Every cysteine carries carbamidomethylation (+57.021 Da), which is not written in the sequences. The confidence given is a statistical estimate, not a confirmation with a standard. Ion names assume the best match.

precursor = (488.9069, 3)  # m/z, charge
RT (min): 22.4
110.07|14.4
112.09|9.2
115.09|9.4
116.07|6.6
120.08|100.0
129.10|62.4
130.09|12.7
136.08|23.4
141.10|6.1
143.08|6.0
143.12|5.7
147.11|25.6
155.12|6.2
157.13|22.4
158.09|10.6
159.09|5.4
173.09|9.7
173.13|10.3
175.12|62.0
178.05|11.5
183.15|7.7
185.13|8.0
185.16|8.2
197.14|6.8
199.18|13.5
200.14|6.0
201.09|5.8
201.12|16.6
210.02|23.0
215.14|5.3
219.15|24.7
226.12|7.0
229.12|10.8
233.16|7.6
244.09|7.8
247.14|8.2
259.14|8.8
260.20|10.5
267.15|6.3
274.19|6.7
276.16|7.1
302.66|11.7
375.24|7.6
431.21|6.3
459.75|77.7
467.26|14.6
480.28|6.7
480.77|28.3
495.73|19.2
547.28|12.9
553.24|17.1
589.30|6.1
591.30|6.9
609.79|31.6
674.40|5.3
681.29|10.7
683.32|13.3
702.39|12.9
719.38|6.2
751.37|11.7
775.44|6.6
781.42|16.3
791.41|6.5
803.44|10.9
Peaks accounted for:
y(1)	175.12
y(5)^2	302.66
y(8)^2	431.21
y(9)^2	495.73
y(10)^2	553.24
y(11)^2	609.79
y(12)^2	683.32
b(2)	247.14
y(1)-NH3	158.09
a(2)	219.15
imm. R-NH3	112.09
imm. F	120.08
Possible peptides:
- VFLDEAADEGSRR, probability 99%
Modifications: none
Elemental formula: C61H97N19O23
Backbone bonds with an ion: 7 of 12
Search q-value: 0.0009
Neutral mass: 1463.699 Da

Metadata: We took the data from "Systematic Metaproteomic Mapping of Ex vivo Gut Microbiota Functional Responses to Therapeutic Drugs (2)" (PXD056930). Protein digestion was performed with trypsin. Mass spectrometer Orbitrap Exploris 480, fragmentation HCD.